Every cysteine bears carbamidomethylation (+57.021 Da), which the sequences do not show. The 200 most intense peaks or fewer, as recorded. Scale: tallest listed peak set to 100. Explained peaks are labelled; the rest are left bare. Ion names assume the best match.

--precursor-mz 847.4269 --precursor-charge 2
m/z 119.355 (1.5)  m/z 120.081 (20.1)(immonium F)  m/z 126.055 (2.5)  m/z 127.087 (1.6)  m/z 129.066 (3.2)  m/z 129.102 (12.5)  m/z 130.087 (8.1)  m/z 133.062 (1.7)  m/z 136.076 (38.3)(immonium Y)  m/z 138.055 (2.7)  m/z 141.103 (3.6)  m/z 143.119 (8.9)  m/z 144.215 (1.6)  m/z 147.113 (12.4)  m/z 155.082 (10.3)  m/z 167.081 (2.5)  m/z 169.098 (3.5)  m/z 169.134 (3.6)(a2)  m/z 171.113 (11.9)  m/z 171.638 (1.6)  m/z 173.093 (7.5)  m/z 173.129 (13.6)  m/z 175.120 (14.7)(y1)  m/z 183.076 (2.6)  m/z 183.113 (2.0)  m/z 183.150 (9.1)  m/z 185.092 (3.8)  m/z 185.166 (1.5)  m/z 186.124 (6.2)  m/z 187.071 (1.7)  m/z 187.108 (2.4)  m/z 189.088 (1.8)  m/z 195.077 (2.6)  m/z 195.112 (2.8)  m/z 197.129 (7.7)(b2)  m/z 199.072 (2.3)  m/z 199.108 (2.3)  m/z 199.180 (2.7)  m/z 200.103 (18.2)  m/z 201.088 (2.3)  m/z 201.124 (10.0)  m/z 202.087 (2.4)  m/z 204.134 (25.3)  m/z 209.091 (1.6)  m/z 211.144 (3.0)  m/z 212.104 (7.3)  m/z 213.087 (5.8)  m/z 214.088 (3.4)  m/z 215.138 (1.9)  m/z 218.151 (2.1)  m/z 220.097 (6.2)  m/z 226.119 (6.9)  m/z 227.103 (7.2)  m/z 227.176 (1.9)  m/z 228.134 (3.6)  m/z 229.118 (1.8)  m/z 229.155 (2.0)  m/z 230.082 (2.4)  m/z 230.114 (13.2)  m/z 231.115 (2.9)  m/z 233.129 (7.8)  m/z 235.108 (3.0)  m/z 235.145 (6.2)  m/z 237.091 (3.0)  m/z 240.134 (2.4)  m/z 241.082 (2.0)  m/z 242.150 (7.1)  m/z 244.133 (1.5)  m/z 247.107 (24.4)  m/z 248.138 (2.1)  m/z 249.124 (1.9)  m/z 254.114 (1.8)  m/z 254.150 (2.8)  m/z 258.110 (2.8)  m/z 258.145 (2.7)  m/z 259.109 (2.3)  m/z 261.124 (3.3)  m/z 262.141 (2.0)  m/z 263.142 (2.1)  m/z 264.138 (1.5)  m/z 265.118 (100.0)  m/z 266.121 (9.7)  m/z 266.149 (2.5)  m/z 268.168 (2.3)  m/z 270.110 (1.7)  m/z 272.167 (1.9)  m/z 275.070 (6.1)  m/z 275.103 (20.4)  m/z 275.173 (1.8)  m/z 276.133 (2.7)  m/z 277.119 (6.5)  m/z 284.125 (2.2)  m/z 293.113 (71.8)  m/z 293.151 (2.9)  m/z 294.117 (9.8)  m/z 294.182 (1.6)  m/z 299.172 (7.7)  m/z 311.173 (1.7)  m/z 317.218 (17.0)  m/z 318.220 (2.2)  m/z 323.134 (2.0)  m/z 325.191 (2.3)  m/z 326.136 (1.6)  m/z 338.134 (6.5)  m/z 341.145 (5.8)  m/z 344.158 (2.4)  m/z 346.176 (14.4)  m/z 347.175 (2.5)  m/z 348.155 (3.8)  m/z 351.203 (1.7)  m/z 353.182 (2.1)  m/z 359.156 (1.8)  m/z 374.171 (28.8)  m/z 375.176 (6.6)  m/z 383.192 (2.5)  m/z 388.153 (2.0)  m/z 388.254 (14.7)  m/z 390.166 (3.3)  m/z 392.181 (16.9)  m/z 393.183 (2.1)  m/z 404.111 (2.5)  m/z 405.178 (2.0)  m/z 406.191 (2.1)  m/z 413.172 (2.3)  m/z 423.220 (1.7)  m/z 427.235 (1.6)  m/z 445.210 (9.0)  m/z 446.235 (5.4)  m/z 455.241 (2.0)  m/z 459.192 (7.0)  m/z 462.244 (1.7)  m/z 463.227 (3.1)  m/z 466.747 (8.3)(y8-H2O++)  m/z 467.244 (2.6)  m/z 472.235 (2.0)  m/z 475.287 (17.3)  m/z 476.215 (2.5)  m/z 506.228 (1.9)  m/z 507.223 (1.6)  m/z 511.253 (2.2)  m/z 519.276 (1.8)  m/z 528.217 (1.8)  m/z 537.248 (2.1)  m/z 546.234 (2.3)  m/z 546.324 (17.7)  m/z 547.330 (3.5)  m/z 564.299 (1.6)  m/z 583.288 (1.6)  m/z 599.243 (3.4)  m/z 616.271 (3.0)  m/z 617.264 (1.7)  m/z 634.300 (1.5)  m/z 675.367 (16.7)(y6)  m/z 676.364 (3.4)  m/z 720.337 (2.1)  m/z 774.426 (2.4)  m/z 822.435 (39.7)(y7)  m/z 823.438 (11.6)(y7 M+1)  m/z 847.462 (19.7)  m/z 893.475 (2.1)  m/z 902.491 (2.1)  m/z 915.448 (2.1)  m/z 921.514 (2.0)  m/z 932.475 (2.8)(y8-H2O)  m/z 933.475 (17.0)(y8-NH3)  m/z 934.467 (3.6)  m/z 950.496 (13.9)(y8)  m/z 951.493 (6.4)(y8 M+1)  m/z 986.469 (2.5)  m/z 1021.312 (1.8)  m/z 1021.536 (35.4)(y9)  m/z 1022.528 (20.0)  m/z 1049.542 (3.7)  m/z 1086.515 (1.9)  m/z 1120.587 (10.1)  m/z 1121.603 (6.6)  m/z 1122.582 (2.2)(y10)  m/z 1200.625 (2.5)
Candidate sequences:
- VPDPYTAQFLTQASR, 0.30
- VPDPYTQAFLTQASR, 0.20
The order of two neighbouring residues is in doubt.
Measured neutral mass: 1692.839 Da

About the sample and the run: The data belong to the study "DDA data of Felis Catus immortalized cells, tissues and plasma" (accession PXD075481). Biological source: Felis catus. Enzymatic digestion was performed using trypsin. The instrument in this experiment was Q Exactive HF; ions were fragmented by HCD.